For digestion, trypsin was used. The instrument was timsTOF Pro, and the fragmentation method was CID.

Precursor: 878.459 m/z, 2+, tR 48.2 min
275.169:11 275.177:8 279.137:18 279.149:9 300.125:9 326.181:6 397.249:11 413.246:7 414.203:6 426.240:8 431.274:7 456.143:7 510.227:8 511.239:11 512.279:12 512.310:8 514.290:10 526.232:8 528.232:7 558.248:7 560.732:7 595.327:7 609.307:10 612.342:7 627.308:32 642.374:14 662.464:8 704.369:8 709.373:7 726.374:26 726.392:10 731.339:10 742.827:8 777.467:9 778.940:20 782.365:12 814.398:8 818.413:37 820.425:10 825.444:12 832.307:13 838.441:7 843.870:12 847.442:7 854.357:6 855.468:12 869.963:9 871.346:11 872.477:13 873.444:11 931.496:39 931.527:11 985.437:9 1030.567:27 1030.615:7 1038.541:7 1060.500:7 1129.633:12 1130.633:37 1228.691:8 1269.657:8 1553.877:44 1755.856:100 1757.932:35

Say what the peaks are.
y2 +KQ at 275.169 | y4 +GV at 431.274 | y7 +DTG at 704.369 | y8 +N at 818.413 | y9 +I at 931.496 | y10 +V at 1030.567 | y11 +V at 1129.633 | y12 +V at 1228.691 | y15 +PLD at 1553.877 | b3 +DSP at 300.125 | b5 +LD at 528.232 | b6 +V at 627.308 | b7 +V at 726.374 | b8 +V at 825.444 | b5-H2O at 510.227 | b6-H2O at 609.307 | precursor-NH3^2+ at 869.963 | internal DVVV at 413.246

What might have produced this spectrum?
DSPLDVVVINDTGGVKQ (0.99)

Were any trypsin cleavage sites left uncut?
1, after K16.

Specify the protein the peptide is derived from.
Glyceraldehyde-3-phosphate dehydrogenase GAPA2, chloroplastic (GAPA2, Q9LPW0), residues 88 to 104 (other genes whose proteins hold it: 1).

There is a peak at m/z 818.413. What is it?
The ion observed at m/z 818.413 is y8. It represents the last 8 residues (NDTGGVKQ), charge 1+.

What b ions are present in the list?
b3, b5, b6, b7 and b8.